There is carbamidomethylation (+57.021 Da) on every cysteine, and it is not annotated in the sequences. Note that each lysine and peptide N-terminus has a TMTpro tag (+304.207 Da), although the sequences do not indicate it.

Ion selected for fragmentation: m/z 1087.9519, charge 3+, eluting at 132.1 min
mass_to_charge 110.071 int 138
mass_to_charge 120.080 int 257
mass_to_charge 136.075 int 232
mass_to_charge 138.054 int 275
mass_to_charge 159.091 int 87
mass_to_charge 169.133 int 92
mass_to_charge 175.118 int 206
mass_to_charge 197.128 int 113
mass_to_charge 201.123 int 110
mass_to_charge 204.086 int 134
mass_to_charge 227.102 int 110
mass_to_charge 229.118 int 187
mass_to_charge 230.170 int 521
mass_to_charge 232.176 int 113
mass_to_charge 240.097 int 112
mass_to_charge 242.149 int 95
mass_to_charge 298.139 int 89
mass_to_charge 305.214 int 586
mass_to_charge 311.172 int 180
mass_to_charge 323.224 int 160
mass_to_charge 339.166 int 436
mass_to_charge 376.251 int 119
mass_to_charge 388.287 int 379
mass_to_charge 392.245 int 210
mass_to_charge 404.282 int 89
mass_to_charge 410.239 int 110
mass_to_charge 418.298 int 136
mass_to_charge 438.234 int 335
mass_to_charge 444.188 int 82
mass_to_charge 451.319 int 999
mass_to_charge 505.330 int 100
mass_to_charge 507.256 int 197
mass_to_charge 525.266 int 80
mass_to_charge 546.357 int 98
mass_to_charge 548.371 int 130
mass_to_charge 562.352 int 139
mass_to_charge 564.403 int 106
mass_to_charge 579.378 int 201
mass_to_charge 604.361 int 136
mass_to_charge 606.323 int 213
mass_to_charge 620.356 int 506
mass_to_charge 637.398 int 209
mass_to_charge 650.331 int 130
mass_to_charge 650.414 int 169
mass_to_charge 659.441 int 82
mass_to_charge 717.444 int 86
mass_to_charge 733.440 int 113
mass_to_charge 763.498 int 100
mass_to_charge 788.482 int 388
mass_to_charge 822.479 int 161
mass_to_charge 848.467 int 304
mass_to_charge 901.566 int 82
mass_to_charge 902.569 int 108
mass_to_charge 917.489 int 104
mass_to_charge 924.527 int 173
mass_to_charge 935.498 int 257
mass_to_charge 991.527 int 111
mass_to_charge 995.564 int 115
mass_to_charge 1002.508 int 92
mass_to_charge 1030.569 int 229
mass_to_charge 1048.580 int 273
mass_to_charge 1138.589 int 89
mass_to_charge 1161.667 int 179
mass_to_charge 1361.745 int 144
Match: SLDLDSIIAEVKAQYEDIAQK [99%]
PTMs: only the fixed ones
Molecular formula: C127[13C]21H244N28[15N]6O46
Calculated monoisotopic mass: 3260.8326 Da
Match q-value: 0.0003
Source protein: Keratin, type II cytoskeletal 1 (KRT1, P04264)
Taxon: Homo sapiens
Neutral mass: 3260.834 Da
Interpreted peaks: y1 (451.319); y2 (579.378); y3 (650.414); y4 (763.498); b1 (392.245); b2 (505.330); b3 (620.356); b4 (733.440); b5 (848.467); b6 (935.498); b7 (1048.580); b8 (1161.667); b10 (1361.745); y2-NH3 (562.352); b6-H2O (917.489); b7-H2O (1030.569); imm(Y) (136.075); cleaved tag (305.214)

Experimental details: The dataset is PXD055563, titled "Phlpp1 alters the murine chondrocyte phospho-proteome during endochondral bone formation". The biological material was derived from Mus musculus. The sample: material: chondrocytes; extract: total protein (unenriched); fraction: 02. The peptides come from proteins digested with trypsin. Analysis was carried out on Orbitrap Fusion Lumos.